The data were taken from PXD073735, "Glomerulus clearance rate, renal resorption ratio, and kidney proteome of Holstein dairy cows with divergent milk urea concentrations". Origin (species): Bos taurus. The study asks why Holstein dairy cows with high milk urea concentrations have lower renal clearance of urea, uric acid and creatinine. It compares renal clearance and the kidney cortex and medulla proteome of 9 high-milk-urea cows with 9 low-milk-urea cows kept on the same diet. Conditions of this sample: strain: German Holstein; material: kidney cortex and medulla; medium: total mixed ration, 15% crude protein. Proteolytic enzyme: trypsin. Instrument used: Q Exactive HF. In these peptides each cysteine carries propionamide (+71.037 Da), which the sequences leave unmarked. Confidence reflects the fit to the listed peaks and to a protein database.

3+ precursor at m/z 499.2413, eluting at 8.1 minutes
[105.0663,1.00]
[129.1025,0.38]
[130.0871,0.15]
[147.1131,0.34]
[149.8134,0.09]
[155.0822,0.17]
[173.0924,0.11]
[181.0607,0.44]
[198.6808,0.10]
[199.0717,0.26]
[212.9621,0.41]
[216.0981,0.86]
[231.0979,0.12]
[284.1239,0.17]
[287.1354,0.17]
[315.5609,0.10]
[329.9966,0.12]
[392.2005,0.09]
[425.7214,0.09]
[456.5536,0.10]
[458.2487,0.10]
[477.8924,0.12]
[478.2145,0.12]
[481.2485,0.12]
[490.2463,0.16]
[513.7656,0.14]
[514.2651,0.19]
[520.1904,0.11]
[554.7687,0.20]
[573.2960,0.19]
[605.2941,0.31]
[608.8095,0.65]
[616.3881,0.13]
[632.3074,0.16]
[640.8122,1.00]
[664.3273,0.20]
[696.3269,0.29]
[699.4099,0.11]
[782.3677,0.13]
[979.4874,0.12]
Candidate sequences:
- SQATEESM(+15.99)KQNVK - 99%
PTMs: oxidation on M8 | Chemical formula: C59H102N18O25S | Calculated mass: 1494.6984 Da | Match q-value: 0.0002 | Protein match: NADH:ubiquinone oxidoreductase subunit V3 (NDUFV3, A0A3Q1N7L1) | Residues: 291-303 | Protein's organism: Bos taurus
Fragment annotation: y(1)-H2O (129.1025) | y(1)-NH3 (130.0871) | y(1) (147.1131) | AT-H2O internal (155.0822) | AT internal (173.0924) | b(2)-NH3 (199.0717) | b(2) (216.0981) | TE internal (231.0979) | b(3) (287.1354) | y(8)-CH4SO^2 (458.2487) | y(8)^2 (490.2463) | y(9)^2 (554.7687) | y(10)-CH4SO^2 (573.2960) | y(10)^2 (605.2941) | y(11)-CH4SO^2 (608.8095) | y(11)^2 (640.8122) | y(12)-NH3^2 (696.3269) | y(8) (979.4874)